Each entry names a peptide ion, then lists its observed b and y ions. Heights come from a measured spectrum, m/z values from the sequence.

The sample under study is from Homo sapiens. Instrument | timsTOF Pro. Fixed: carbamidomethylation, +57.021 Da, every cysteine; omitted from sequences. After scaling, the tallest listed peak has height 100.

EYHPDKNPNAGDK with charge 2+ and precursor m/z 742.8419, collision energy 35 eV
262.140 100 y2
430.172 68 b3
504.241 50 y5
601.294 60 y6
770.347 63 b6
843.432 52 y8
1055.512 99 y10
1166.522 31 b10

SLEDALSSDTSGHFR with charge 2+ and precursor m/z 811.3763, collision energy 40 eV
201.123 3 b2
322.187 8 y2
330.166 4 b3
445.193 10 b4
459.246 7 y3
516.230 35 b5
516.268 4 y4
603.300 11 y5
629.314 21 b6
704.347 20 y6
716.346 6 b7
803.378 5 b8
819.374 18 y7
906.406 39 y8
918.405 2 b9
993.438 100 y9
1019.453 1 b10
1106.485 4 b11
1106.522 24 y10
1163.506 2 b12
1177.560 14 y11
1292.587 8 y12
1300.565 2 b13
1421.629 5 y13
1447.634 1 b14

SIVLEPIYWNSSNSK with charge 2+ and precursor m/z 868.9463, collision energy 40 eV
300.192 100 b3
413.276 76 b4
542.318 44 b5
636.295 42 y6
822.374 42 y7
985.437 41 y8
1195.574 60 y10
1324.617 35 y11
1437.701 63 y12

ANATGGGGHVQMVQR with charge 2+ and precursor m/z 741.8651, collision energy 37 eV
402.246 92 y3
472.215 66 b6
529.237 37 b7
533.286 91 y4
661.345 60 y5
723.317 38 b9
760.413 41 y6
822.385 100 b10
897.472 60 y7
950.444 29 b11
1011.515 40 y9
1068.537 26 y10
1081.484 53 b12
1125.558 51 y11
1180.553 31 b13
1226.606 48 y12
1297.643 22 y13
1308.611 54 b14

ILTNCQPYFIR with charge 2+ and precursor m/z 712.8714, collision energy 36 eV
328.223 54 b3
435.271 100 y3
442.266 42 b4
598.335 72 y4
695.388 65 y5
823.446 60 y6
827.408 38 b7
983.477 53 y7
990.471 39 b8
1097.520 59 y8
1198.567 48 y9
1311.651 68 y10

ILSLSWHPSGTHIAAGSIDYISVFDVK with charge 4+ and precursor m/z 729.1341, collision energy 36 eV
227.175 47 b2
361.208 47 y3
508.277 37 y4
590.311 36 b11^2+
607.345 37 y5
694.377 100 y6
700.403 46 b6
707.367 51 y13^2+
750.902 35 b14^2+
807.461 33 y7
814.931 42 b16^2+
837.462 35 b7
858.447 40 b17^2+
970.524 69 y8
972.502 33 b19^2+
1085.551 20 y9
1107.563 70 y21^2+
1285.667 12 y11
1342.689 36 y12

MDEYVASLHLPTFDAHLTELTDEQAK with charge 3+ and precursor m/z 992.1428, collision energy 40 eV
376.117 38 b3
475.251 56 y4
539.181 30 b4
590.278 60 y5
638.249 44 b5
642.825 62 y11^2+
678.344 52 y12^2+
709.286 29 b6
735.857 100 y13^2+
796.318 25 b7
804.410 59 y7
809.391 90 y14^2+
908.442 64 y16^2+
909.402 52 b8
933.452 6 y8
964.984 62 y17^2+
970.964 69 b17^2+
1021.488 66 b18^2+
1033.513 55 y18^2+
1034.500 50 y9
1046.461 15 b9
1086.009 47 b19^2+
1090.055 32 y19^2+
1133.571 72 y20^2+
1147.584 42 y10
1159.545 24 b10
1169.090 65 y21^2+
1218.624 29 y22^2+
1250.589 56 b22^2+
1300.156 46 y23^2+

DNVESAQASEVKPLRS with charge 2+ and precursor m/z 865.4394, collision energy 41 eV
262.151 100 y2
329.146 50 b3
458.188 33 b4
472.288 82 y4
545.220 40 b5
600.383 30 y5
616.257 50 b6
699.451 24 y6
744.316 50 b7
828.494 19 y7
915.526 75 y8
986.563 12 y9
1031.428 20 b10
1114.621 27 y10
1130.496 27 b11
1272.691 25 y12
1401.733 23 y13